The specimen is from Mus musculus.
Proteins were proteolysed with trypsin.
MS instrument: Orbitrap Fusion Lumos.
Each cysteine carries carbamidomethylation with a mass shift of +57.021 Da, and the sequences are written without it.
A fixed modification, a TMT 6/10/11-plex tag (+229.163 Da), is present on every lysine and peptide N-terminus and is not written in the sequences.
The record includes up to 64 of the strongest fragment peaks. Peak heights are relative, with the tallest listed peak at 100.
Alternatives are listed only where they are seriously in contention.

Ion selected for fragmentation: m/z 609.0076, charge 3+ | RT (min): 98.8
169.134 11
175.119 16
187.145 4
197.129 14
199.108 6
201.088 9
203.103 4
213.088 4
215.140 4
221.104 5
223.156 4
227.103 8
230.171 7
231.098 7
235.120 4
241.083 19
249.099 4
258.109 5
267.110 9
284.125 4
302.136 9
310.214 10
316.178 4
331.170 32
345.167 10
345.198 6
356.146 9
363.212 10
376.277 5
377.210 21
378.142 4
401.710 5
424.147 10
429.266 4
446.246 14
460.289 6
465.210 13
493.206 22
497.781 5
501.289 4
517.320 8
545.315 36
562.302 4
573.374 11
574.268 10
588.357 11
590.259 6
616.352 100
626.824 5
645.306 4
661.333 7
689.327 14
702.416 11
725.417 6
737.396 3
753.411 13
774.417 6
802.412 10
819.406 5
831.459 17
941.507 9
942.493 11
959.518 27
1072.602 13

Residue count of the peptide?
Number of residues: 14.

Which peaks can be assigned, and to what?
- y1 +R, 175.119
- y4 +ATL, 460.289
- y5 +L, 573.374
- y6 +E, 702.416
- y7 +E, 831.459
- y8 +Q, 959.518
- y9 +I, 1072.602
- b1 +D, 345.198
- b2 +T, 446.246
- b3 +V, 545.315
- b4 +A, 616.352
- b5 +H, 753.411
- b5++, 377.210
- b7++ +IQ, 497.781
- b8++ +E, 562.302
- b9++ +E, 626.824
- y8-H2O, 941.507
- y8-NH3, 942.493
- a3, 517.320
- a4, 588.357
- a5, 725.417
- internal TL-CO, 187.145
- internal TL-H2O, 197.129
- internal TL, 215.140
- internal QE, 258.109
- intact tag, 230.171

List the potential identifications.
DTVAHIQEELATLR
Probability: 99%

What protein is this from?
SUN domain-containing protein 2 (Sun2, Q8BJS4), residues 364 to 377 (other genes whose proteins hold it: 1).

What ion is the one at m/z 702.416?
The annotation at m/z 702.416 is y6, which stands for the last 6 residues (ELATLR), charge 1+.

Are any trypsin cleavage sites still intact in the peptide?
None.

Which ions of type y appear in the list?
y1, y4, y5, y6, y7, y8 and y9.